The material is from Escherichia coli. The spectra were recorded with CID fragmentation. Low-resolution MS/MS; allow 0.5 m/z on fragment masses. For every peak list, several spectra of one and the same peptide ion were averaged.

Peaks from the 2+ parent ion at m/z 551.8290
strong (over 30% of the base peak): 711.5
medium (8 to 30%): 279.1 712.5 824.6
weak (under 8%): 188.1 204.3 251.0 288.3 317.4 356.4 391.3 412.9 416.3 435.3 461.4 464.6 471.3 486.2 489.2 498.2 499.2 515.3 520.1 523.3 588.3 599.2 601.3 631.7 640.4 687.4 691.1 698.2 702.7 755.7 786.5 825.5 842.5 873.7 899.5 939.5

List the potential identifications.
YDIPVVVIGK, probability 99%

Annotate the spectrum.
b2 at 279.1, y7++ at 356.4, y8++ at 412.9, y4 at 416.3, b4 at 489.2, y5 at 515.3, b5 at 588.3, b6 at 687.4, y7 at 711.5, y7 13C at 712.5, b7 at 786.5, y8 at 824.6, y8 13C at 825.5, b8 at 899.5

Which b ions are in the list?
b2, b4, b5, b6, b7 and b8.

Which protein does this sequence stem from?
Uncharacterized HTH-type transcriptional regulator YcjW (ycjW, P77615), residues 143 to 152.

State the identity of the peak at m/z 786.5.
At m/z 786.5: b7, corresponding to the first 7 residues (YDIPVVV), charge 1+.